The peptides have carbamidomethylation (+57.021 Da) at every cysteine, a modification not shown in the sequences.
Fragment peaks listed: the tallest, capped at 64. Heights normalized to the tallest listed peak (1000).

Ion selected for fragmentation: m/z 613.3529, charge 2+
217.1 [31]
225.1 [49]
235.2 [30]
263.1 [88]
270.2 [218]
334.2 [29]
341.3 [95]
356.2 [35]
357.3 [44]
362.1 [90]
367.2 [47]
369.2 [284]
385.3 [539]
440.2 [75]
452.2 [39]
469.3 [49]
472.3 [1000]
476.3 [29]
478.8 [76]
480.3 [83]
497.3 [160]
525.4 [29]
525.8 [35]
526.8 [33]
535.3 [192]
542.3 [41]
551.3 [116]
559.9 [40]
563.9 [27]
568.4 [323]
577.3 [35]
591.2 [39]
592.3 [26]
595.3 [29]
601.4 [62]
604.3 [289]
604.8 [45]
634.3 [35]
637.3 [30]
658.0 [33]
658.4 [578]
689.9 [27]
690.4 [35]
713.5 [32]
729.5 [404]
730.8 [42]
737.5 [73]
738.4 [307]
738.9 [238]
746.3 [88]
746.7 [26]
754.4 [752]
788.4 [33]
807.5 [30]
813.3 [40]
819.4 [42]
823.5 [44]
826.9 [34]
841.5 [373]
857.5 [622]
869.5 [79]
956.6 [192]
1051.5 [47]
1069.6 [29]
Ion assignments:
m/z 385.3: y3+ +PLR
m/z 472.3: y4+ +S
m/z 658.4: y5+ +W
m/z 729.5: y6+ +A
m/z 857.5: y7+ +Q
m/z 956.6: y8+ +V
m/z 478.8: y8++
m/z 1069.6: y9+ +L
m/z 535.3: y9++
m/z 270.2: b3+ +GVL
m/z 369.2: b4+ +V
m/z 497.3: b5+ +Q
m/z 568.4: b6+ +A
m/z 754.4: b7+ +W
m/z 841.5: b8+ +S
m/z 367.2: y3-H2O+
m/z 480.3: b5-NH3+
m/z 551.3: b6-NH3+
m/z 823.5: b8-H2O+
m/z 341.3: a4+
m/z 469.3: a5+
m/z 604.3: prec-H2O++
Suggested sequence: GVLVQAWSPLR - secure, 99%
Formula: C57H92N16O14
Calculated monoisotopic mass: 1224.6979 Da
Intensity explained: 74%
Bond coverage: 7 of 10
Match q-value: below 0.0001
Stretches of unproven order: G1-V2, P9-R11

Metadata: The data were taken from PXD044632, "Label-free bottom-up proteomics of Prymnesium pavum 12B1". organism=Prymnesium parvum. Conditions of this sample: strain: 12B1; material: lyophilized cell pellet; extract: tryptic peptides (urea/SDS lysate). The enzyme used for digestion was trypsin. MS2 spectra: CID, acquired on Orbitrap Fusion. The fragment scans are low resolution (about ±0.5 m/z).